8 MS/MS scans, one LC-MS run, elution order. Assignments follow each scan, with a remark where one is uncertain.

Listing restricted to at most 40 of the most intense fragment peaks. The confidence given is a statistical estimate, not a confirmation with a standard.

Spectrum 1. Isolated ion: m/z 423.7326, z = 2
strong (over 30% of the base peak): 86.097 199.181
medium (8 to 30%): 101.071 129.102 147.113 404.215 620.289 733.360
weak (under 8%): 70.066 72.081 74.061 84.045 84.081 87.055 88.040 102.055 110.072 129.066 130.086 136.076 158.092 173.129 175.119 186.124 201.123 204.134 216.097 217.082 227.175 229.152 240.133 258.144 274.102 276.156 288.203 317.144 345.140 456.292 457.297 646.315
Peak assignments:
147.11,y1 +K
276.16,y2 +E
404.22,y4 +GA
620.29,y6 +SE
227.18,b2 +LL
129.10,y1-H2O
130.09,y1-NH3
258.14,y2-H2O
199.18,a2
101.07,internal GA-CO
129.07,internal GA
173.13,internal LS-CO
201.12,internal LS
217.08,internal SE
274.10,internal SEG
345.14,internal SEGA
84.05,immonium E-H2O
84.08,immonium K-NH3
86.10,immonium L/I
102.06,immonium E
What it could be:
- LLSEGAEK | fairly confident
Explained intensity: 75%
Cleavages seen: 4 of 7
Measured neutral mass: 845.451 Da

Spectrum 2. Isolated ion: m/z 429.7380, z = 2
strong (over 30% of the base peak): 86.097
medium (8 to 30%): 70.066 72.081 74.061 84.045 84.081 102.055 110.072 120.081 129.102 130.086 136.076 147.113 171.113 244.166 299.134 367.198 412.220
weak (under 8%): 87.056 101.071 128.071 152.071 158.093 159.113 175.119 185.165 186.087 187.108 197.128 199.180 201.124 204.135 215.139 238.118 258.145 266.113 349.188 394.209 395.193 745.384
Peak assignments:
147.11,y1 +K
745.38,y7
171.11,b2 +LG
129.10,y1-H2O
130.09,y1-NH3
84.05,immonium Q-NH3
84.08,immonium K-NH3
86.10,immonium L/I
87.06,immonium N
101.07,immonium Q
What it could be:
- LGADLQNK | tentative
Measured neutral mass: 857.461 Da

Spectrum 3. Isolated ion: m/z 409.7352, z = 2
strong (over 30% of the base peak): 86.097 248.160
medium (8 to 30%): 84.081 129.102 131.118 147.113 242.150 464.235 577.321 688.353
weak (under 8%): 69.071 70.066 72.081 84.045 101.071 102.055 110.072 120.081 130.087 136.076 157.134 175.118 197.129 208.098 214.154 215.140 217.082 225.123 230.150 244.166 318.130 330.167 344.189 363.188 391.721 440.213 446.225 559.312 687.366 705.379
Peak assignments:
147.11,y1 +K
248.16,y2 +T
363.19,y3 +D
464.24,y4 +T
577.32,y5 +I
705.38,y6 +Q
242.15,b2 +IQ
129.10,y1-H2O
130.09,y1-NH3
230.15,y2-H2O
446.23,y4-H2O
559.31,y5-H2O
687.37,y6-H2O
688.35,y6-NH3
344.19,y6-H2O^2
225.12,b2-NH3
214.15,a2
197.13,internal IT-H2O
215.14,internal IT
217.08,internal TD
318.13,internal TDT
330.17,internal ITD
84.05,immonium Q-NH3
84.08,immonium K-NH3
86.10,immonium L/I
101.07,immonium Q
What it could be:
- IQITDTK | confident
Explained intensity: 83%
Cleavages seen: 6 of 6
Measured neutral mass: 817.456 Da

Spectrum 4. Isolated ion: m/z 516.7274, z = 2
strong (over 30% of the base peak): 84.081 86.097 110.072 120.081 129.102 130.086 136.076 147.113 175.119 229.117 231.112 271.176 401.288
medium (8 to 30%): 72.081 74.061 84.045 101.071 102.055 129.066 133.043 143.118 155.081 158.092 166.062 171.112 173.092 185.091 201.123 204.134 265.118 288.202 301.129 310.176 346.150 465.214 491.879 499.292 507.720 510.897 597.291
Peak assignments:
147.11,y1 +K
310.18,y2 +Y
597.29,y5 +TGE
129.10,y1-H2O
130.09,y1-NH3
101.07,a1
507.72,parent-H2O^2
74.06,immonium T
84.05,immonium E-H2O
84.08,immonium K-NH3
102.06,immonium E
120.08,immonium F
133.04,immonium C(cam)
136.08,immonium Y
What it could be:
- QFC[Carbamidomethyl]TGEYK | leaning
Measured neutral mass: 1031.440 Da

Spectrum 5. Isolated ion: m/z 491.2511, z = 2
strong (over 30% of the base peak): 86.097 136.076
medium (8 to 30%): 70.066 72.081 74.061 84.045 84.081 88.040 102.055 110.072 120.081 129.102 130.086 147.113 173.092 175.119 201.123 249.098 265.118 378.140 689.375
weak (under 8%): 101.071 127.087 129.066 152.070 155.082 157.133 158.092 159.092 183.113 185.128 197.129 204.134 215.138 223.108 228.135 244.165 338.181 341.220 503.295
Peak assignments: nothing assigned
What it could be: none found
Measured neutral mass: 980.488 Da

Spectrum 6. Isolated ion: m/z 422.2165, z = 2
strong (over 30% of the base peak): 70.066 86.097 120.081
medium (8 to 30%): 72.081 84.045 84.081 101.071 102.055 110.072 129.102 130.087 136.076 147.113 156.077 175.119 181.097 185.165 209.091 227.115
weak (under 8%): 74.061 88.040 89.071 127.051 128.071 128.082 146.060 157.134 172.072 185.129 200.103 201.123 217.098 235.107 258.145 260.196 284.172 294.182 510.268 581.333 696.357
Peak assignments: nothing assigned
What it could be: no peptide assigned
Measured neutral mass: 842.418 Da

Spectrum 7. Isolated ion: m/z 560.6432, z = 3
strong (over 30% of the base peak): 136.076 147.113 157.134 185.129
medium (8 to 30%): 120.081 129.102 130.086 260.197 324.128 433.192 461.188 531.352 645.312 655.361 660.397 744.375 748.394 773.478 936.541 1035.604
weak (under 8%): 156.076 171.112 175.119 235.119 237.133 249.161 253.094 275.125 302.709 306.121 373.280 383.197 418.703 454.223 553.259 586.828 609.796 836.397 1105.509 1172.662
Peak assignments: nothing assigned
What it could be: none found
Measured neutral mass: 1678.908 Da

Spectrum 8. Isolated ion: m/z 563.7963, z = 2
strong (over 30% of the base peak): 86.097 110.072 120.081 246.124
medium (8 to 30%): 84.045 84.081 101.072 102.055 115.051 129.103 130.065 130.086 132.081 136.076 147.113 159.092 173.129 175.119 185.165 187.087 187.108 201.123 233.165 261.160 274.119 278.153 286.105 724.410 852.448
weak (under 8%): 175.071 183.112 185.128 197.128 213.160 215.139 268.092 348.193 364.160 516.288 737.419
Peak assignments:
147.11,y1 +K
278.15,y2 +M
724.41,y6
129.10,y1-H2O
130.09,y1-NH3
286.11,b3-H2O
175.07,a2
348.19,internal LAY
84.08,immonium K-NH3
86.10,immonium L/I
136.08,immonium Y
What it could be:
- DSTVLAYVMK | leaning
Measured neutral mass: 1125.578 Da

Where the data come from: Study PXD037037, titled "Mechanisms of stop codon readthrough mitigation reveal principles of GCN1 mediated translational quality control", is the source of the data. The study covers Caenorhabditis elegans and Homo sapiens. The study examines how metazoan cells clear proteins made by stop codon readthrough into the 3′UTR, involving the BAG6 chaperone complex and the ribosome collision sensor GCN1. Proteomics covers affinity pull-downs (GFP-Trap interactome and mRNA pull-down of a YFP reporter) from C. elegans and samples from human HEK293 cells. Worm lysates were used for GFP-Trap or UV-crosslinked biotinylated-probe mRNA pull-down. Bound proteins were digested on-bead with the iST kit (trypsin) and measured label-free on a Q Exactive HF. Protein cleavage by trypsin. Which instrument and fragmentation? Q Exactive HF and HCD.